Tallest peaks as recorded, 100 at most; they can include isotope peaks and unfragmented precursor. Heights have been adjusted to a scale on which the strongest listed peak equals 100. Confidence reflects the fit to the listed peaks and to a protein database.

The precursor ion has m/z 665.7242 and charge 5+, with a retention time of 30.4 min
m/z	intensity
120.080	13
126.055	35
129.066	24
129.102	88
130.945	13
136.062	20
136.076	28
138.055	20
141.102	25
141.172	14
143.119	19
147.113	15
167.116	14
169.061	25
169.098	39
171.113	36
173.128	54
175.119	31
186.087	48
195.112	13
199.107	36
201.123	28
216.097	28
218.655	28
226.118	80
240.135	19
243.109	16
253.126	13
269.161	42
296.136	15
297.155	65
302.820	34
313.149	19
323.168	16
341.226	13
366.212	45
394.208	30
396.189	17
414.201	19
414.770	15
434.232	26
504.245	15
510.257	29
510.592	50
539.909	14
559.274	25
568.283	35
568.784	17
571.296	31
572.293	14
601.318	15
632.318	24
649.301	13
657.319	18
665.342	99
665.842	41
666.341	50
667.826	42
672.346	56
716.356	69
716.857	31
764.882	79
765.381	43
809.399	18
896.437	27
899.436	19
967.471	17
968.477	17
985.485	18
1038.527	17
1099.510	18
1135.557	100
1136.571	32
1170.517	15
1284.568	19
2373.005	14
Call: TPSQVSNDRPGSSLGQGQPPAGAPAASHTHTASR
Confidence: almost certain, 99%
Mods: none | Chemical formula: C136H218N48O50 | Calculated mass: 3323.5991 Da | Explained intensity: 51% | Measured neutral mass: 3323.585 Da | Stretches of unproven order: T1-P2, S3-Q4, V5-R9, P10-S13, L14-Q18, G22-A23, T31-S33
Explained peaks:
a2 171.113
y1 175.119
b2 199.107
int(PAG) 226.118
int(APA) 240.135
int(GQG) 243.109
int(ASH) 296.136
int(PAGA) 297.155
int(PSQ) 313.149
y9 3+ 323.168
int(QPPA) 394.208
b4-H2O 396.189
b4 414.201
y4 434.232
y16 3+ 510.257
y16 3+ isotope 510.592
y11-H2O 2+ 559.274
y11 2+ 568.283
y11 2+ isotope 568.784
y5 571.296
y13 2+ 632.318
b13 2+ 657.319
y14 2+ 667.826
y6 672.346
y15 2+ 716.356
y15 2+ isotope 716.857
y16 2+ 764.882
y16 2+ isotope 765.381
y7 809.399
y8 896.437
y9 967.471
y9 isotope 968.477
b9 985.485
y10 1038.527
y11 1135.557

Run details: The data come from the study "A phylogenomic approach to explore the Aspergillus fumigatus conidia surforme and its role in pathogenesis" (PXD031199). Sample details: material: conidial surface peptides (trypsin shaving); medium: potato dextrose agar. Digestion was done with trypsin. The spectra were recorded on Q Exactive HF.